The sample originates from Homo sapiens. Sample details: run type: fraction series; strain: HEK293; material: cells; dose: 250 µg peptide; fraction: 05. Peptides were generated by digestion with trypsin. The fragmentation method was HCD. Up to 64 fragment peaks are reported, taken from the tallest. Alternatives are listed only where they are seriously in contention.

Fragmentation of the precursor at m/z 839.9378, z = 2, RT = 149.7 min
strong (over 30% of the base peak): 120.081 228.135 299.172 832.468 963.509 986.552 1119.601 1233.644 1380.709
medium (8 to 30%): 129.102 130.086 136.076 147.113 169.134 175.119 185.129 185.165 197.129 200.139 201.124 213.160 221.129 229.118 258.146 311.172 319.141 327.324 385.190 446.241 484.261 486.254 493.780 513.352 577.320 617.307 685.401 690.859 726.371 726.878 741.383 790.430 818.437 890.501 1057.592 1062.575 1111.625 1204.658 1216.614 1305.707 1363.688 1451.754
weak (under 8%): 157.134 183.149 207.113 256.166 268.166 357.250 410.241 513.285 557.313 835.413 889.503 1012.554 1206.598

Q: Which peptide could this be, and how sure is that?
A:
* [+43.0058]-ALAFNGVMFGDRPLK: confident, 99%

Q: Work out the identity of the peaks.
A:
147.11,y1
357.25,y3
513.35,y4
685.40,y6
832.47,y7
963.51,y8
1062.58,y9
1119.60,y10
1233.64,y11
1380.71,y12
690.86,y12^2+
1451.75,y13
726.37,y13^2+
228.14,b2
299.17,b3
446.24,b4
617.31,b6
129.10,y1-H2O
130.09,y1-NH3
1216.61,y11-NH3
1363.69,y12-NH3
200.14,a2
157.13,LA-CO internal
185.13,LA internal
319.14,FNG internal
120.08,imm(F)
726.88,y13^2+ iso1